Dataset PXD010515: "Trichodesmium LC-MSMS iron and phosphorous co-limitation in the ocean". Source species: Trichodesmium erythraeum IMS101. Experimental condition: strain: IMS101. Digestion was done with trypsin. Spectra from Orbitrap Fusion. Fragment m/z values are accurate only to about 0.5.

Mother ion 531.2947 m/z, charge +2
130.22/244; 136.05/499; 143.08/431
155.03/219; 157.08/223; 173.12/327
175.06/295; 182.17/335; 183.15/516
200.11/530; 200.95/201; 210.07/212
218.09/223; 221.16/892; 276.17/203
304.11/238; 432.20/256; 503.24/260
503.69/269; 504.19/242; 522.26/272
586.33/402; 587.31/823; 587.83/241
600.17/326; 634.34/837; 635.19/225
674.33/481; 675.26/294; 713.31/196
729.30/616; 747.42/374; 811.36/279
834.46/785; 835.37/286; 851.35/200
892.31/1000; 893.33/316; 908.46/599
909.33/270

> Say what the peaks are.
y2 (218.09), y4 (432.20), y6 (634.34), y7 (747.42), y8 (834.46), y1-NH3 (130.22), b2-H2O (210.07), b7-H2O (713.31), a2 (200.11), p-H2O++ (522.26), y6 13C (635.19), y8 13C (835.37)

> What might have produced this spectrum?
QVSLSDTIAK
Assignment confidence: 99%

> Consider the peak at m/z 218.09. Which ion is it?
That's y2 at m/z 218.09, in other words the last 2 residues (AK), charge 1+.

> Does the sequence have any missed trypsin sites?
Missed cleavages: none.

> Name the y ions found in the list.
y2, y4, y6, y7 and y8.

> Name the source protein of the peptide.
CMP/dCMP deaminase, zinc-binding (Tery_2084, Q113J9), residues 154 to 163.